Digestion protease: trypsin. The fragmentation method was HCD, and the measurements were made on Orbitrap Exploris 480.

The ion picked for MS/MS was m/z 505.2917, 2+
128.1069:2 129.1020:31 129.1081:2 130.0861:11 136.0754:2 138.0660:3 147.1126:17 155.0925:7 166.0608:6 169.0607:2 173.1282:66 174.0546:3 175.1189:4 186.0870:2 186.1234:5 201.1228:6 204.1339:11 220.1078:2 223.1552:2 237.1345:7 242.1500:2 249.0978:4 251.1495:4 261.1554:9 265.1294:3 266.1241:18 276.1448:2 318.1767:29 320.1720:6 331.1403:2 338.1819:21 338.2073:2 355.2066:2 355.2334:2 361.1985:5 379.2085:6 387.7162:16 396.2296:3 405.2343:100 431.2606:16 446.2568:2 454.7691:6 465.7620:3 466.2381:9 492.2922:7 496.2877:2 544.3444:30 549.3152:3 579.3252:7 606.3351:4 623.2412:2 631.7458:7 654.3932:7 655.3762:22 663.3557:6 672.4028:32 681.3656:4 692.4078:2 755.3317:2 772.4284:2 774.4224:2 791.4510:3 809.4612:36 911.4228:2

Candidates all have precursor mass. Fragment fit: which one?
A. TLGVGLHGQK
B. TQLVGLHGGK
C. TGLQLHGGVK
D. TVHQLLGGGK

TVHQLLGGGK, option D.

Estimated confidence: 99%
Peaks accounted for:
| m/z | ion |
|---|---|
| 405.2343 | y8++ |
| 173.1282 | a2+ |
| 809.4612 | y8+ |
| 672.4028 | y7+ |
| 129.1020 | y1-H2O+ |
| 544.3444 | y6+ |
| 318.1767 | y4+ |
| 655.3762 | y7-NH3+ |
| 338.1819 | b3+ |
| 266.1241 | internal HQ |
| 147.1126 | y1+ |
| 431.2606 | y5+ |
| 130.0861 | y1-NH3+ |
| 204.1339 | y2+ |
| 466.2381 | b4+ |
| 261.1554 | y3+ |
| 237.1345 | internal VH |
| 492.2922 | internal HQLL |
| 579.3252 | b5+ |
| 454.7691 | y9++ |
| 320.1720 | b3-H2O+ |
| 201.1228 | b2+ |
| 379.2085 | internal HQL |
| 186.1234 | y2-H2O+ |
| 496.2877 | parent-H2O++ |
| 355.2334 | internal QLL |
| 242.1500 | internal QL |
| 692.4078 | b6+ |
| 446.2568 | y9-NH3++ |